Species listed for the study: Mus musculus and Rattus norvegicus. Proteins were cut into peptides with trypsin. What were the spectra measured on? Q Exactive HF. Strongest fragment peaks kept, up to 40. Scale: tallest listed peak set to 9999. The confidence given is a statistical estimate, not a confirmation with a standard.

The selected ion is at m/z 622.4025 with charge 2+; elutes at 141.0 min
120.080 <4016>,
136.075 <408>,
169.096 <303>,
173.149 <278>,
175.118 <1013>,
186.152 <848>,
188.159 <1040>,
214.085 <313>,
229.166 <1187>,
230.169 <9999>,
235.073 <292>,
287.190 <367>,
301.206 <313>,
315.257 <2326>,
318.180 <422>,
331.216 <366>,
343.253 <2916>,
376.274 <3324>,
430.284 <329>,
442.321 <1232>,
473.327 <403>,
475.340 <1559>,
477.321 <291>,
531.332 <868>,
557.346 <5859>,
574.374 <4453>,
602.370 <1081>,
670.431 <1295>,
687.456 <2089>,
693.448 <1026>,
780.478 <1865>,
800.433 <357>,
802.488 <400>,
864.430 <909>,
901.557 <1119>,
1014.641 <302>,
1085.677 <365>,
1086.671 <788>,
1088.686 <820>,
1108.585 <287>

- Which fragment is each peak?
  230.169 -> intact tag, 557.346 -> b3, 574.374 -> y3, 376.274 -> y1, 343.253 -> b1, 315.257 -> a1, 687.456 -> y4, 670.431 -> b4, 442.321 -> b2, 901.557 -> y6, 802.488 -> y5, 477.321 -> y2

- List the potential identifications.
  [+229.1629]-IVDIPTK[+229.1629] [99%]

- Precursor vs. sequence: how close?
  The deviation from the calculated m/z of 622.4049 is -3.9 ppm.

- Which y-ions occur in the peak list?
  y1, y2, y3, y4, y5 and y6.